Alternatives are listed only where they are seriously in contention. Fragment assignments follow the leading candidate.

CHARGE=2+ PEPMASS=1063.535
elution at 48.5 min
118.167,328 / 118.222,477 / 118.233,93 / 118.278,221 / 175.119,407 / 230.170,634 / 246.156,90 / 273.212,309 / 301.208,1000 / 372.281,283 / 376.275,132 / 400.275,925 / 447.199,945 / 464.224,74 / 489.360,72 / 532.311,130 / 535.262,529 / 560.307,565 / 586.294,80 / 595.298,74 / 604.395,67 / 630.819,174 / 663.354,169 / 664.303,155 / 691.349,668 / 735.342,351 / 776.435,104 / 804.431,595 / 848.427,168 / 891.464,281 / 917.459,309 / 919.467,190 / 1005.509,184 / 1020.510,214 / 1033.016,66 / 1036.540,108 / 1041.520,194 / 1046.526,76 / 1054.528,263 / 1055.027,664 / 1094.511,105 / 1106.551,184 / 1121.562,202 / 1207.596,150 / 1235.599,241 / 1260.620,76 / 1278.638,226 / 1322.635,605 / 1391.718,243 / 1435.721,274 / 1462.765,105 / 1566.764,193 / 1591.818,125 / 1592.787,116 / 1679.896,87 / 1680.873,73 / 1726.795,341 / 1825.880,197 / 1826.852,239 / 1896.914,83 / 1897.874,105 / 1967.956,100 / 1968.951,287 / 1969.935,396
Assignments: {"175.12": "y1+", "230.17": "tag ion", "246.16": "y2+", "273.21": "a1+", "301.21": "b1+", "372.28": "a2+", "400.28": "b2+", "447.20": "y3-NH3+", "464.22": "y3+", "532.31": "a3+", "535.26": "y4+", "560.31": "b3+", "663.35": "a4+", "664.30": "y5+", "691.35": "b4+", "735.34": "y6+", "776.44": "a5+", "804.43": "b5+", "848.43": "y7+", "891.46": "b6+", "919.47": "y8+", "1005.51": "b7+", "1020.51": "y9+", "1054.53": "parent-H2O++", "1055.03": "parent-NH3++", "1106.55": "b8+", "1121.56": "y10+", "1207.60": "b9+", "1235.60": "y11+", "1260.62": "b10-H2O+", "1278.64": "b10+", "1322.64": "y12+", "1391.72": "b11+", "1435.72": "y13+", "1462.77": "b12+", "1566.76": "y14+", "1591.82": "b13+", "1726.80": "y15+", "1825.88": "y16+"}
Possible identities:
1. [+229.1629]-AVC[+57.0215]MLSNTTAIAEAW[+31.9898]AR (0.90)
Explained intensity: 76%
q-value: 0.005
Observed mass: 2125.055 Da

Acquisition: The sample was sourced from Rattus norvegicus. Adenohypophysis lysed in 8 M urea, reduced, alkylated, trypsin digested, TMT labelled, high-pH reverse-phase fractionated, IMAC phosphopeptide enrichment; EASY-nLC 1200 nanoLC coupled to Q Exactive HF-X, DDA, MaxQuant. Experimental condition: material: adenohypophysis; multiplexed conditions: negative control and GnRH (gonadorelin) treated. Proteolysis: trypsin. The fragments were produced by HCD.